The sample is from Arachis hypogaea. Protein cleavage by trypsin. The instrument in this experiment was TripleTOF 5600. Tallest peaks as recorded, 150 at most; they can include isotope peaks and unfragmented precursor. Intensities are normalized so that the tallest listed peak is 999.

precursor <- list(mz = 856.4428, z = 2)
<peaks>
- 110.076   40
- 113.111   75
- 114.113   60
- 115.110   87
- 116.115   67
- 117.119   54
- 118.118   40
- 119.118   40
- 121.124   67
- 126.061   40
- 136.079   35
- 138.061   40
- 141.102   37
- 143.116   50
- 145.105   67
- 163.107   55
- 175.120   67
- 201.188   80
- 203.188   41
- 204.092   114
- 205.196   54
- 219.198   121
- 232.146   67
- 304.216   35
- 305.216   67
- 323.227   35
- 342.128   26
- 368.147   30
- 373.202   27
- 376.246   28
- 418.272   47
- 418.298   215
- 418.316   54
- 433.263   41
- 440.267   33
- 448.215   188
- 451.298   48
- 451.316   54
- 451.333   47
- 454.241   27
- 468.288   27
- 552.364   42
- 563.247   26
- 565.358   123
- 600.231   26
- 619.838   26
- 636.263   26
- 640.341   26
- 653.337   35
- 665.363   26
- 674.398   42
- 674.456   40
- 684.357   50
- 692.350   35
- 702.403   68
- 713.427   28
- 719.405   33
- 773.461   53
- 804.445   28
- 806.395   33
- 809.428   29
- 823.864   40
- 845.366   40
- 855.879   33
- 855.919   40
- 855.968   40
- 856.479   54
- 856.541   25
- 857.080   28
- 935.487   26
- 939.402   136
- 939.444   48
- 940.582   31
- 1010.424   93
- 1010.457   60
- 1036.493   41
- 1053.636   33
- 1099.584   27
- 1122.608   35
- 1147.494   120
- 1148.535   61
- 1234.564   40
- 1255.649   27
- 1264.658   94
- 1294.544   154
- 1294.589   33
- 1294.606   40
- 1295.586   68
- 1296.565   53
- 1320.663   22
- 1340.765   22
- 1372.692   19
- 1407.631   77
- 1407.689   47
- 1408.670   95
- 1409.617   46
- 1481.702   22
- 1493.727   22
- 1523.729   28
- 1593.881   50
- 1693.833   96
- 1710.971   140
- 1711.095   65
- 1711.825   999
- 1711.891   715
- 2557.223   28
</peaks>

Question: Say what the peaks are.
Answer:
y(1) +R: 175.120
y(4) +SEG: 448.215
y(5) +D: 563.247
y(9): 939.402
y(10) +A: 1010.457
y(11) +H: 1147.494
y(12) +F: 1294.589
b(1) +(itraq8)-I: 418.298
b(2) +F: 565.358
b(4) +HA: 773.461
b(9): 1264.658
tag reporter: 113.111
tag reporter: 114.113
tag reporter: 115.110
tag reporter: 116.115
tag reporter: 117.119
tag reporter: 118.118
tag reporter: 119.118

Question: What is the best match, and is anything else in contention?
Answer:
  (itraq8)-IFHAGTAFDSEGR (confidence 0.99)

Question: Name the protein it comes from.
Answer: Phosphoribosylamine--glycine ligase (Ahy_A02g005670, A0A445E7J0), residues 459 to 471.